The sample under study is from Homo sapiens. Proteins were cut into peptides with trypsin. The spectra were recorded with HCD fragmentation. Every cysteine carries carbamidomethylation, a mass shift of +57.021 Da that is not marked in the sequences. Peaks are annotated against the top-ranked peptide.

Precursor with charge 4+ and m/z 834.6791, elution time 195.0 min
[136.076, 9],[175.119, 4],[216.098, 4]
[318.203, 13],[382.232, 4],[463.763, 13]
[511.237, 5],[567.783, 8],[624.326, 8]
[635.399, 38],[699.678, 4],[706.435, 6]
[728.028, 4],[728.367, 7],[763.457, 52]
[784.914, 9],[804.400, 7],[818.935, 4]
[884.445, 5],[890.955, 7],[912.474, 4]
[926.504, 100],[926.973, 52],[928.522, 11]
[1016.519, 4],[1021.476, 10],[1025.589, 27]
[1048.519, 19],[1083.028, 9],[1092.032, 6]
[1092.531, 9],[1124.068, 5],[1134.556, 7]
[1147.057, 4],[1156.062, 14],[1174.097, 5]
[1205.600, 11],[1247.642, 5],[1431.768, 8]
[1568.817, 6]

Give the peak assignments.
y_1 +R	175.119
y_5	635.399
y_5++	318.203
y_6 +A	706.435
y_7 +G	763.457
y_7++	382.232
y_8++ +Y	463.763
y_9 +V	1025.589
y_16++	884.445
b_8	1021.476
b_8++	511.237
b_9 +I	1134.556
b_9++	567.783
b_10 +L	1247.642
b_10++	624.326
b_12 +LA	1431.768
b_13 +H	1568.817
b_13++	784.914
b_15++ +PD	890.955
b_18++ +APM(+15.99)	1048.519
b_19++ +S	1092.032
b_20++ +Q	1156.062
b_21++ +V	1205.600
b_19-H2O++	1083.028
b_20-H2O++	1147.057
int(SQ)	216.098
Y immonium	136.076
b_19++ M+1	1092.531

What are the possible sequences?
FERPQYAEILLAHPDAPM(+15.99)SQVYGAPHLLR [almost certain, 99%]

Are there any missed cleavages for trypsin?
Zero.

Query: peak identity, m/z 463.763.
mz=463.763; ion=y_8++; description=the last 8 residues (YGAPHLLR), charge 2+

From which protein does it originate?
Mortality factor 4-like protein 2 (MORF4L2, Q15014), residues 202 to 230.

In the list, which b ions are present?
b8, b9, b10, b12, b13, b15, b18, b19, b20 and b21.